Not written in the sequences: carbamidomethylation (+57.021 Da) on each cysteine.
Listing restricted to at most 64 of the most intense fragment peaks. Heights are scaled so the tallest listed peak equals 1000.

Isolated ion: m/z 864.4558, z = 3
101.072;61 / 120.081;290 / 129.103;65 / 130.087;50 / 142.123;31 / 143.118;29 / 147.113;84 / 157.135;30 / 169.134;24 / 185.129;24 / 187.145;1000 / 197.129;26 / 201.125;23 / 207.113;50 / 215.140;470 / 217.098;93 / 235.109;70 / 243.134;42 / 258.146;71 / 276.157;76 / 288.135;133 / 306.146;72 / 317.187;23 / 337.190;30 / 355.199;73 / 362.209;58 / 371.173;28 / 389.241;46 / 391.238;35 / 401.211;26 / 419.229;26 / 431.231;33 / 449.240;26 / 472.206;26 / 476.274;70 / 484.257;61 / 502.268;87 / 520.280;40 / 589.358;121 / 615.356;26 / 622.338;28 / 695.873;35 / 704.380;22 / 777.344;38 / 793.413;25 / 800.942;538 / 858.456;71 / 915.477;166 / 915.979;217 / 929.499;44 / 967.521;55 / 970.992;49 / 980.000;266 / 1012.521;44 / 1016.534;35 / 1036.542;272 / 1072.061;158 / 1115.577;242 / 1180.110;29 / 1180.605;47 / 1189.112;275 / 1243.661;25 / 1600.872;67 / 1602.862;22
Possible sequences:
* TIFSALENDPLFARSPGADLSLEK (99%)
Mods: none; Chemical formula: C116H183N29O38; Calculated mass: 2590.3279 Da; Intensity explained: 91%; Cleavages seen: 18 of 23; Protein: Peroxisomal acyl-coenzyme A oxidase 3 (ACOX3, O15254); Location: 50-73; Order taken from the database: T1-I2, P10-L11, A13-R14, P16-A18
Matched peaks: 147.113 y1, 276.157 y2, 389.241 y3, 476.274 y4, 589.358 y5, 704.380 y6, 929.499 y9, 1016.534 y10, 1243.661 y12, 622.338 y12 2+, 695.873 y13 2+, 1600.872 y15, 800.942 y15 2+, 858.456 y16 2+, 915.477 y17 2+, 980.000 y18 2+, 1036.542 y19 2+, 1072.061 y20 2+, 1115.577 y21 2+, 1189.112 y22 2+, 215.140 b2, 362.209 b3, 449.240 b4, 520.280 b5, 129.103 y1-H2O, 130.087 y1-NH3, 258.146 y2-H2O, 970.992 y18-H2O 2+, 1180.110 y22-H2O 2+, 1180.605 y22-NH3 2+, 197.129 b2-H2O, 431.231 b4-H2O, 502.268 b5-H2O, 615.356 b6-H2O, 187.145 a2, 157.135 internal AL-CO, 185.129 internal AL, 201.125 internal LS, 207.113 internal FS-CO, 217.098 internal FS-H2O, 235.109 internal FS, 243.134 internal LE, 288.135 internal FSA-H2O, 306.146 internal FSA, 419.229 internal IFSA, 472.206 internal LEND, 120.081 Imm-F, 915.979 y17 2+ iso1

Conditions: Taxon: Homo sapiens. The sample: method: Q Exactive, LC-MS/MS. Digestion enzyme: trypsin. Peptides were fragmented with HCD.